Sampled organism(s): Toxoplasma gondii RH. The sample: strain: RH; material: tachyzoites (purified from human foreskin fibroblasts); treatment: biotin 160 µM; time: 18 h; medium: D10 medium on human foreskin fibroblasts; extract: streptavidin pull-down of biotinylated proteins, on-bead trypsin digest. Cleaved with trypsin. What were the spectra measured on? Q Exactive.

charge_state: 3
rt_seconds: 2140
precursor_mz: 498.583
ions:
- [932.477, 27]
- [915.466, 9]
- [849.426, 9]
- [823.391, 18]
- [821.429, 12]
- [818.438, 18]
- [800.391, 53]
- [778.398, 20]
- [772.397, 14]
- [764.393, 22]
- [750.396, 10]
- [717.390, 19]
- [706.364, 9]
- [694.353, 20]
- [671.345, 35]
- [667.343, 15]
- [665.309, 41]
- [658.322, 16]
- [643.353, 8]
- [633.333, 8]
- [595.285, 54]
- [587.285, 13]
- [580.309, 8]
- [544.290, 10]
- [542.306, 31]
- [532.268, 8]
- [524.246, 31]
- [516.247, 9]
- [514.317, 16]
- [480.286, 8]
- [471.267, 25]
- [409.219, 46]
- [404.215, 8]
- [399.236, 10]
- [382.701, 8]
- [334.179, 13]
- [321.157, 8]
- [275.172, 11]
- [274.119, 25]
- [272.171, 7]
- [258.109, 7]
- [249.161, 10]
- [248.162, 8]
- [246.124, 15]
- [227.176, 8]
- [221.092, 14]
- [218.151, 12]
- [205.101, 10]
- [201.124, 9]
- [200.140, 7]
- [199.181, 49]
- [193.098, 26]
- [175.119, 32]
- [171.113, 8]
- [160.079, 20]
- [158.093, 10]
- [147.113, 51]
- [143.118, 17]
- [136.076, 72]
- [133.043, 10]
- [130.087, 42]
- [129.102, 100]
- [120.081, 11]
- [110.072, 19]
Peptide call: RVTNAEEVADAYR
Estimated confidence: 99%
Modified residues: none
Chemical formula: C62H100N20O23
Calculated monoisotopic mass: 1492.7270 Da
Explained intensity: 37%
Bonds covered: 8 of 12
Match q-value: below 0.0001
Protein: Acetyl-coA carboxylase (BN1205_071180, V4YZX5)
Species: Toxoplasma gondii
Precursor neutral mass: 1492.727 Da
Residues the ladder does not order: R1-N4, A11-Y12
Matched peaks: y1 175.119, y3 409.219, y4 524.246, y5 595.285, y6 694.353, y7 823.391, b4 471.267, b5 542.306, b6 671.345, b7 800.391, y1-NH3 158.093, y2-NH3 321.157, b2-NH3^2 120.081, a6 643.353, a7 772.397, int(ADA) 258.109, imm. Y 136.076
Likely co-fragmented peptide: ILGYINTGKQEGAK (3+), giving y1 147.113, y2 218.151, b2 227.176, y3 275.172, y4 404.215, y7 717.390, y8 818.438, y9 932.477